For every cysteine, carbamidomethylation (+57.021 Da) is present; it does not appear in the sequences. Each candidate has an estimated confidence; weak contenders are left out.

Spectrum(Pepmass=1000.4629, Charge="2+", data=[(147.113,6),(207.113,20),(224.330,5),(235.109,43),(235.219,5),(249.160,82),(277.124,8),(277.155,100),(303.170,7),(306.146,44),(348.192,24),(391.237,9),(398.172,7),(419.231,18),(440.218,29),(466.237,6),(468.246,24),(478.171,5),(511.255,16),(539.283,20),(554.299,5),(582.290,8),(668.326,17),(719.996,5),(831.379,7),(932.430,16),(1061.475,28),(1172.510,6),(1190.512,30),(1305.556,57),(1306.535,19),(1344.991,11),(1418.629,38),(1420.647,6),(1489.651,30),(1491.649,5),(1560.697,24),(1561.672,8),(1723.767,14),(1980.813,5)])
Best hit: YLYAALDEETYEAYSAK, probability 0.99
Monoisotopic mass: 1998.9099 Da; Precursor mass error: +0.7 ppm; Cleavages seen: 13 of 16; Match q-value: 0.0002; Residues the ladder does not order: Y1-L2, Y14-A16
Marked peaks:
m/z 147.113: y1+
m/z 468.246: y4+
m/z 539.283: y5+
m/z 668.326: y6+
m/z 831.379: y7+
m/z 932.430: y8+
m/z 1061.475: y9+
m/z 1190.512: y10+
m/z 1305.556: y11+
m/z 1418.629: y12+
m/z 1489.651: y13+
m/z 1560.697: y14+
m/z 1723.767: y15+
m/z 277.155: b2+
m/z 440.218: b3+
m/z 511.255: b4+
m/z 582.290: b5+
m/z 1172.510: y10-H2O+
m/z 249.160: a2+
m/z 554.299: a5+
m/z 207.113: int. YA-CO
m/z 235.109: int. YA
m/z 306.146: int. YAA
m/z 348.192: int. LYA
m/z 419.231: int. LYAA

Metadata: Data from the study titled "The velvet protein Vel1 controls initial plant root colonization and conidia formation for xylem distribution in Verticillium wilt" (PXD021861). The sample material stems from Verticillium dahliae JR2. The sample: strain: JR2; material: mycelium; medium: potato dextrose medium; time: 72 h growth; extract: GFP-Trap affinity pull-down. Proteins were proteolysed with trypsin. Instrument = Q Exactive HF. Where isotope peaks gave a fragment's charge, it was converted to its singly charged m/z.